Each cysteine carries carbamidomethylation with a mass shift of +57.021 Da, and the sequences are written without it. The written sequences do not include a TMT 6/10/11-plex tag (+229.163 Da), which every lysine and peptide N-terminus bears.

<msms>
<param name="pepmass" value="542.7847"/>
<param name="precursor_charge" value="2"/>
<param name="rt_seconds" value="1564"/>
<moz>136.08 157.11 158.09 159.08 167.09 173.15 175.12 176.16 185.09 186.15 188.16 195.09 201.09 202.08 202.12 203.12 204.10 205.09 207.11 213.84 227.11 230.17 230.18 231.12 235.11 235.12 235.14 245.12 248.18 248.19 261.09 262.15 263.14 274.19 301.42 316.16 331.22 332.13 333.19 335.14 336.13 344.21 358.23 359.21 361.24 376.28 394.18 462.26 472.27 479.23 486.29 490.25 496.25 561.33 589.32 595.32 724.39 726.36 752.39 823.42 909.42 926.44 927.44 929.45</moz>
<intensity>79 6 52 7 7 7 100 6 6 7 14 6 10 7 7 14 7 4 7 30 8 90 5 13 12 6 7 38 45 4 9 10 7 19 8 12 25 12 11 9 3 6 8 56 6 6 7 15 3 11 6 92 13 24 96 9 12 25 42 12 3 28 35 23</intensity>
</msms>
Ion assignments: 175.12 -> y1 +R; 262.15 -> y2 +S; 333.19 -> y3 +A; 496.25 -> y4 +Y; 595.32 -> y5 +V; 726.36 -> y6 +M; 359.21 -> b1 +E; 490.25 -> b2 +M; 589.32 -> b3 +V; 752.39 -> b4 +Y; 823.42 -> b5 +A; 157.11 -> y1-H2O; 158.09 -> y1-NH3; 245.12 -> y2-NH3; 316.16 -> y3-NH3; 479.23 -> y4-NH3; 331.22 -> a1; 462.26 -> a2; 561.33 -> a3; 724.39 -> a4; 159.08 -> int. AS; 203.12 -> int. MV-CO; 207.11 -> int. YA-CO; 231.12 -> int. MV; 235.11 -> int. YA; 235.14 -> int. VY-CO; 263.14 -> int. VY; 394.18 -> int. MVY; 136.08 -> imm(Y); 230.17 -> tag ion
Call: EMVYASR
Est. probability: 0.90
Mods: only the fixed ones; Intensity explained: 71%; Bond coverage: 6 of 6; Organism: Mus musculus; Stretches of unproven order: none

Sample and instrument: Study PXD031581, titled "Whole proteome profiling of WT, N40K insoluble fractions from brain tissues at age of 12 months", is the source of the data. The specimen is from Mus musculus. Conditions of this sample: run type: fraction series; material: hippocampus; time: 12 months of age; extract: RIPA-insoluble fraction (8 M urea, 2% SDS); tmt mix: wild type and N40K transgenic; fraction: 36. Proteins were proteolysed with trypsin. MS2 spectra: HCD, acquired on Q Exactive HF.